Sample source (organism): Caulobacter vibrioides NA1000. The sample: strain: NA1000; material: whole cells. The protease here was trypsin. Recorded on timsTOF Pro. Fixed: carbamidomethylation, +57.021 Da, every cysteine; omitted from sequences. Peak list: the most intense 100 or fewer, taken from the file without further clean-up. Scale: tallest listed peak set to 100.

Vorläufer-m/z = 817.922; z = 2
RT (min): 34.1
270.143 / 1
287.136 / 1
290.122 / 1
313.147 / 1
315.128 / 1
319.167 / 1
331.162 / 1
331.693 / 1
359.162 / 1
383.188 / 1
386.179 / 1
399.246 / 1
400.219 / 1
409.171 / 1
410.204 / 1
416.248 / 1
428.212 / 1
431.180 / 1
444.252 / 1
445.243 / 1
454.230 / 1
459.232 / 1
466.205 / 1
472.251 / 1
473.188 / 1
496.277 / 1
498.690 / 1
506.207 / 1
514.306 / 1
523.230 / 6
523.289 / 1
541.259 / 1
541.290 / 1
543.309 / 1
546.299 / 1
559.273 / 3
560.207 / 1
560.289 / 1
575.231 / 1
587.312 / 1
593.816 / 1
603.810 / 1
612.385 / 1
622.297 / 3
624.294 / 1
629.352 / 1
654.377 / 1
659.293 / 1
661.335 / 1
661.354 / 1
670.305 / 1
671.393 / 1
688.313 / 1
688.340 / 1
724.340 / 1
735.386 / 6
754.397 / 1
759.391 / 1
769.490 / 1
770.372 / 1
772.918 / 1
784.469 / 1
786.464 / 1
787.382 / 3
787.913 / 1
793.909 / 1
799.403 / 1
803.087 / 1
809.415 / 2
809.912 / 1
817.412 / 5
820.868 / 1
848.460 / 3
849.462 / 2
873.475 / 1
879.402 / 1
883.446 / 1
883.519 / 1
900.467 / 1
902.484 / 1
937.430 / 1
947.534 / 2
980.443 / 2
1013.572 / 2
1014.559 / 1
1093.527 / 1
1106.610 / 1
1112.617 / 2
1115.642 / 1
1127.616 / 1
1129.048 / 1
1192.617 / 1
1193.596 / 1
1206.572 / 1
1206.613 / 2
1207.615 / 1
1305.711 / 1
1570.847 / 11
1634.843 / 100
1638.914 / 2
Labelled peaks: 466.205 = y4+ | 523.230 = y5+ +G | 622.297 = y6+ +V | 735.386 = y7+ +L | 848.460 = y8+ +I | 947.534 = y9+ +V | 331.162 = b3+ +KSD | 444.252 = b4+ +I | 559.273 = b5+ +D | 688.313 = b6+ +E | 787.382 = b7+ +V | 900.467 = b8+ +I | 1112.617 = b10+ +LV | 459.232 = y5-CH4SO+ | 506.207 = y5-NH3+ | 784.469 = y8-CH4SO+ | 313.147 = b3-H2O+ | 541.259 = b5-H2O+ | 670.305 = b6-H2O+ | 883.446 = b8-NH3+ | 416.248 = a4+ | 759.391 = a7+ | 809.415 = prec-NH3++ | 1634.843 = prec+ | 431.180 = SDID internal | 473.188 = DIDE internal | 809.912 = prec-NH3++ iso1 | 849.462 = y8+ iso1
Sequence: KSDIDEVILVGGM[Oxidation]SR
Confidence: 99%
From protein: Chaperone protein DnaK (dnaK, P20442)
Protein's organism: Caulobacter vibrioides
Measured neutral mass: 1633.829 Da
Stretches of unproven order: K1-D3, G12-R15
Likely also present: GAGEILLTSMDRDGAK (2+), giving 315.128 = b4+ | 428.212 = b5+ | 546.299 = y5+ | 654.377 = b7+ | 879.402 = y8+ | 980.443 = y9+ | 1093.527 = y10+ | 1206.613 = y11+